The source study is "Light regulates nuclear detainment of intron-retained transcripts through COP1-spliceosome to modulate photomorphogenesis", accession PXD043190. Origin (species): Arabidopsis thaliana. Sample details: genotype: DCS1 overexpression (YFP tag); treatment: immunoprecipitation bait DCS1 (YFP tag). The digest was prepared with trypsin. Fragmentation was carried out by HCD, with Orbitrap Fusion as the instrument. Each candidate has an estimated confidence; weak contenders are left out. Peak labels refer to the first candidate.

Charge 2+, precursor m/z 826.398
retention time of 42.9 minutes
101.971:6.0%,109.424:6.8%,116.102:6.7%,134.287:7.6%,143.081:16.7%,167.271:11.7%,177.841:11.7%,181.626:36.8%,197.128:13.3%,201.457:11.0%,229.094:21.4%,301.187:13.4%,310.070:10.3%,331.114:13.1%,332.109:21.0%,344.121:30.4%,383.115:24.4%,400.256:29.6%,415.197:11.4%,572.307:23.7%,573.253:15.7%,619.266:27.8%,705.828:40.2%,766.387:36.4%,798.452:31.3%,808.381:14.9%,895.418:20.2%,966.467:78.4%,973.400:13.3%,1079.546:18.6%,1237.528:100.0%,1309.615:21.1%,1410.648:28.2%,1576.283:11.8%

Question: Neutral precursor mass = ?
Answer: Mass (neutral) 1650.781 Da, computed as (m/z − 1.00728) × 2.

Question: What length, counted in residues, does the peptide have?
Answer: 17 residues long.

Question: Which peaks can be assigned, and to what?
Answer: {"301.187": "y3", "400.256": "y4", "572.307": "y6", "766.387": "y8", "895.418": "y9", "966.467": "y10", "1079.546": "y11", "1309.615": "y13", "1410.648": "y14", "705.828": "y14^2", "143.081": "b2", "573.253": "b6", "332.109": "internal TDD"}

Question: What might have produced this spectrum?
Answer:
  AAVTDDIAEGHGDVGPK	0.99

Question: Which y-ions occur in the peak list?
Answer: y3, y4, y6, y8, y9, y10, y11, y13 and y14.